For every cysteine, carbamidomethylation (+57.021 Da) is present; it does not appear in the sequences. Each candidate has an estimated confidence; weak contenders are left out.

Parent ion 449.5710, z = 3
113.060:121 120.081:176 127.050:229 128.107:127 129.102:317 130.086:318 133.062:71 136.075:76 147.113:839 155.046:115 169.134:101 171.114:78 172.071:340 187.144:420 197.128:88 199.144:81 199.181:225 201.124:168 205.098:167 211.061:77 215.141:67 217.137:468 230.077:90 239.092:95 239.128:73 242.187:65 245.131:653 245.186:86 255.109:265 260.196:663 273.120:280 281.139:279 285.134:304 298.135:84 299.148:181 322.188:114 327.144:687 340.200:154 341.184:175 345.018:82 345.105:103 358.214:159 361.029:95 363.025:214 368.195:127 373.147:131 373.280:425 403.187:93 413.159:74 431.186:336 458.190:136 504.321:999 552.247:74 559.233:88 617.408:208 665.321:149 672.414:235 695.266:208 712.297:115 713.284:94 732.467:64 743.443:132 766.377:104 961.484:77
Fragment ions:
y1 +K 147.11
y2 +I 260.20
y3 +L 373.28
y3++ 187.14
y4 +M 504.32
y5 +I 617.41
b2 +GN 172.07
b3 +T 273.12
y1-H2O 129.10
y1-NH3 130.09
y2-H2O 242.19
b2-NH3 155.05
b3-H2O 255.11
b4-H2O 368.20
b7-H2O 712.30
internal DND 345.11
internal IML 358.21
internal LDND 458.19
Peptide: GNTLDNDIMLIK (prob. 0.99)
Calculated monoisotopic mass: 1345.6912 Da | Precursor mass error: +0.0 ppm | Cleavages seen: 7 of 11 | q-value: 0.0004 | Protein match: Trypsin (P00761) | Location: 86-97 | Residues the ladder does not order: G1-N2, L4-D7

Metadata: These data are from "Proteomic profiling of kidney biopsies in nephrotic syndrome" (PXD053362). Derived from Homo sapiens. Recorded for this sample: material: laser-microdissected kidney biopsy tissue (FFPE); clinical group: idiopathic nephrotic syndrome. Proteins were proteolysed with trypsin. Peptides were fragmented with HCD and the spectra were recorded on Orbitrap Exploris 480.